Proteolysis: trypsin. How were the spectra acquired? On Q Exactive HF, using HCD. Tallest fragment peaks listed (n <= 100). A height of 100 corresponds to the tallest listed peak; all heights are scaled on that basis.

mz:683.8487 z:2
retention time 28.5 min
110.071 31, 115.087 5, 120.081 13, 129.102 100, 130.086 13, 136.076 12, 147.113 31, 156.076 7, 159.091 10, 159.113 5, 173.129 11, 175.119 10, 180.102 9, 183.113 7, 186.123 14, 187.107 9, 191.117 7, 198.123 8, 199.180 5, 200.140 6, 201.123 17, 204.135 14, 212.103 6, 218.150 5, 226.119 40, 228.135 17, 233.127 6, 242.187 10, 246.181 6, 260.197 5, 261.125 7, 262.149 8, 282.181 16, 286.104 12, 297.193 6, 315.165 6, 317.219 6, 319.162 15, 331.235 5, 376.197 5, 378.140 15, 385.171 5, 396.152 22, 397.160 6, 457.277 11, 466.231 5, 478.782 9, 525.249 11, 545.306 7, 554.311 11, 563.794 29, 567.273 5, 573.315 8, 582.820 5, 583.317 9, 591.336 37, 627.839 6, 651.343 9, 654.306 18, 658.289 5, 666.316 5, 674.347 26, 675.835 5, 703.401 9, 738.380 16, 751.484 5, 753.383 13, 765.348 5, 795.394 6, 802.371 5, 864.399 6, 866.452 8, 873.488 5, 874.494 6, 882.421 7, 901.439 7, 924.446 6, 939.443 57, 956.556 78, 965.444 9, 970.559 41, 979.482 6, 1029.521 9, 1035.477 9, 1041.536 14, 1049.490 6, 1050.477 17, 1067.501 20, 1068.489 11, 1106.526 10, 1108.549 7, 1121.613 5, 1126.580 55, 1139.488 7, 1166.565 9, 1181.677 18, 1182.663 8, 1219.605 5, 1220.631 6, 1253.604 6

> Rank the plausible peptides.
* LSVQGEVSTFN(deam)GK (99%)

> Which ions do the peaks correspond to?
120.081 is Imm-F; 129.102 is y1-18; 130.086 is y1-17; 147.113 is y1; 173.129 is a2; 183.113 is b2-18; 186.123 is y2-18; 187.107 is y2-17; 201.123 is b2; 204.135 is y2; 282.181 is b3-18; 315.165 is int. SVQ; 319.162 is y3; 466.231 is y4; 525.249 is y10-18^2; 567.273 is y5; 654.306 is y6; 753.383 is y7; 864.399 is y8-18; 882.421 is y8; 939.443 is y9; 1049.490 is y10-18; 1050.477 is y10-17; 1067.501 is y10; 1166.565 is y11; 1253.604 is y12

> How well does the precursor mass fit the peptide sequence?
The calculated m/z comes out at 683.8461, for an error of +3.8 ppm.

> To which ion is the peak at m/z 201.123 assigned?
At m/z 201.123 the ion is b2, which denotes the first 2 residues (LS), charge 1+.

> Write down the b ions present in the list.
b2.

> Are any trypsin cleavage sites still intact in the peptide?
Missed cleavages: none.